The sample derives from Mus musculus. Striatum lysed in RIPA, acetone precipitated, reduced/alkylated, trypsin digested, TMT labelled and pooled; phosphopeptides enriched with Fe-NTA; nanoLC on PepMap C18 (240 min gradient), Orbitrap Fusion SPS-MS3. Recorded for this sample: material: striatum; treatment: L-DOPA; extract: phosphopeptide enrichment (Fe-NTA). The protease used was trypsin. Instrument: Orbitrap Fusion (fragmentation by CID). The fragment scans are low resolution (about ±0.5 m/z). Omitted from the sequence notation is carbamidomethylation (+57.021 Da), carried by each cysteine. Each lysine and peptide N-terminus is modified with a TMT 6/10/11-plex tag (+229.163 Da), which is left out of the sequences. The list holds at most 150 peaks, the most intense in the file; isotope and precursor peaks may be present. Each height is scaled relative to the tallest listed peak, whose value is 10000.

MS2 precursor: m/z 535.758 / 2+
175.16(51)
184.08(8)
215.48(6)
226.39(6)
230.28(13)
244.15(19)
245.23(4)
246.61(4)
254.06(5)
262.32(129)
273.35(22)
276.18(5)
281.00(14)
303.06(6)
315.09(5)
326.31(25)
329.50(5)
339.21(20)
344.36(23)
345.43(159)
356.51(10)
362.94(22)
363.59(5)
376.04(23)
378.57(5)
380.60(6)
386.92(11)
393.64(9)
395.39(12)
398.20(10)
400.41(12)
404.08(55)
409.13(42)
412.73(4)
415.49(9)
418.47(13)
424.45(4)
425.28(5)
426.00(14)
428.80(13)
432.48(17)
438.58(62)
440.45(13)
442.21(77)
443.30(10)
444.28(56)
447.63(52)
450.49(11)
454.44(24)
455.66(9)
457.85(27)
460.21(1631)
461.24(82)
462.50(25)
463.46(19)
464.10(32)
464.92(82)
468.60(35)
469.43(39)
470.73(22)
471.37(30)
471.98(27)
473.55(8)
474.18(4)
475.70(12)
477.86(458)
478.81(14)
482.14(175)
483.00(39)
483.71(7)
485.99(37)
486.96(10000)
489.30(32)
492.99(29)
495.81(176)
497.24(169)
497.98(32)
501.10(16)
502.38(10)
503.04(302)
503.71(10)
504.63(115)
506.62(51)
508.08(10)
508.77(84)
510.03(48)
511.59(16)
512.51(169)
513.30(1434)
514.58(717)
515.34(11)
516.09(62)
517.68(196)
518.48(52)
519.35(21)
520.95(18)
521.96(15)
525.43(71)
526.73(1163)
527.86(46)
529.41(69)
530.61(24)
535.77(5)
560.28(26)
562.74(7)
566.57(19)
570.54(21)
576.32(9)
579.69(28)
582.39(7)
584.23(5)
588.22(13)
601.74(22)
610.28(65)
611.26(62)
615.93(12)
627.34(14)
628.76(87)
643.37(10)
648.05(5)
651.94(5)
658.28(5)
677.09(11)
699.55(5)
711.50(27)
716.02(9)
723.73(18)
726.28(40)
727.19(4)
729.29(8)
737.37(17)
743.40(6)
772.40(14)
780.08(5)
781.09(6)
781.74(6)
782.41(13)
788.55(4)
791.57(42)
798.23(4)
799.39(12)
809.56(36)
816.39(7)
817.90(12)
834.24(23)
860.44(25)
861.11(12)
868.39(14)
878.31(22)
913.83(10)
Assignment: DVS[+79.9663]PTSR
Confidence: confident
Competing matches: none found
Calculated monoisotopic mass: 1069.5008 Da | Matched intensity: 72% | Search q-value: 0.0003 | Protein match: Cortactin-binding protein 2 (Cttnbp2, B9EJA2) | Order not fixed by the main ion series: D1-S3, P4-R7
Annotation: y4+ (460.21), y4+ isotope (461.24), parent-H3PO4++ (486.96), b3-H3PO4+ (513.30), parent-H2O++ (526.73)